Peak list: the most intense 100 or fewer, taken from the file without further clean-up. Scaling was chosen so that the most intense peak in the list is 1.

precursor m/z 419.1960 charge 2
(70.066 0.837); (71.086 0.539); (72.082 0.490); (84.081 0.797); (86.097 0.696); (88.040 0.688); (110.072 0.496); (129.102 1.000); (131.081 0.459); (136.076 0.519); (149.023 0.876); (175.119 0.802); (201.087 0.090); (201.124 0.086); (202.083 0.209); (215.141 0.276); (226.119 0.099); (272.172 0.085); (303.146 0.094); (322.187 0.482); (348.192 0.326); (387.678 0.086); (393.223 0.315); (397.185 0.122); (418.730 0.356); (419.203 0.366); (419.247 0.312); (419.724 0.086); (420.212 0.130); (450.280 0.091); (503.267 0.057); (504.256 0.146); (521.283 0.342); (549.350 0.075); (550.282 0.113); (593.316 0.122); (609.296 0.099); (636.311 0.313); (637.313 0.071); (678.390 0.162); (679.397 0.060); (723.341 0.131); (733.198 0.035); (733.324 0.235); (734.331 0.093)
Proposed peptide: NSDQAFR
How sure: 0.99
Modified residues: none
Chemical formula: C34H52N12O13
Calculated monoisotopic mass: 836.3777 Da
Matched intensity: 25%
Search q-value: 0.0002
Measured neutral mass: 836.377 Da
Stretches of unproven order: none
Peak labels: 88.040 (D immonium) | 175.119 (y1) | 202.083 (b2) | 322.187 (y2) | 393.223 (y3) | 504.256 (y4-NH3) | 521.283 (y4) | 636.311 (y5) | 637.313 (y5+i) | 723.341 (y6)

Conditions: Sample species: Mus musculus. The digest was prepared with trypsin. The measurements used Q Exactive HF-X as the mass spectrometer and HCD for fragmentation.